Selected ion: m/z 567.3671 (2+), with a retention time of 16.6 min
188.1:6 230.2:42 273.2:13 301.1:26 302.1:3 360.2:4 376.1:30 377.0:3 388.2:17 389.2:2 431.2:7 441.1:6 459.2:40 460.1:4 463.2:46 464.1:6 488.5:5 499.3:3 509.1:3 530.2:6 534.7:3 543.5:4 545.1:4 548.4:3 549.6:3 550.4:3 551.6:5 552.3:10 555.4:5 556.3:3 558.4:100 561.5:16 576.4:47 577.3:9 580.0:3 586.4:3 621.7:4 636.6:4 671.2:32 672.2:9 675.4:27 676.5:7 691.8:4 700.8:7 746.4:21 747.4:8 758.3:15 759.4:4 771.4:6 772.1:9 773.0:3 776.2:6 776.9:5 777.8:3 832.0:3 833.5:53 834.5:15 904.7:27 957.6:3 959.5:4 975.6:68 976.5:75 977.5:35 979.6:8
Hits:
1. [+229.1629]-ASAVLSK[+229.1629] 0.99
Modifications: a TMT 6/10/11-plex tag on the N-terminus and a TMT 6/10/11-plex tag on K7 | Formula: C45[13C]8H94N10[15N]2O14 | Precursor error: -2.2 ppm | Matched intensity: 58% | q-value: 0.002
Peak identities:
ion	m/z
a1	273.2
b1	301.1
a2	360.2
y1	376.1
y1 13C	377.0
b2	388.2
b2 13C	389.2
a3	431.2
b3-H2O	441.1
b3	459.2
b3 13C	460.1
y2	463.2
y2 13C	464.1
precursor-H2O^2	558.4
y3	576.4
y3 13C	577.3
b5	671.2
b5 13C	672.2
y4	675.4
y4 13C	676.5
y5	746.4
y5 13C	747.4
b6	758.3
b6 13C	759.4
y6	833.5
y6 13C	834.5

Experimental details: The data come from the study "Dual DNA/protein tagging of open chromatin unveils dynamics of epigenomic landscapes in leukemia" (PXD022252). Species of origin: Homo sapiens. Biotin-labelled nuclear lysates enriched on streptavidin beads, on-bead LysC/trypsin digestion, TMT labelling, pooling, basic reversed-phase fractionation into 24 fractions; nanoLC on Accucore C18, Orbitrap Fusion with SPS-MS3 TMT quantification. Proteolysis was carried out with trypsin. Instrument: LTQ Orbitrap (fragmentation by CID). Fragment tolerance: 0.5 m/z.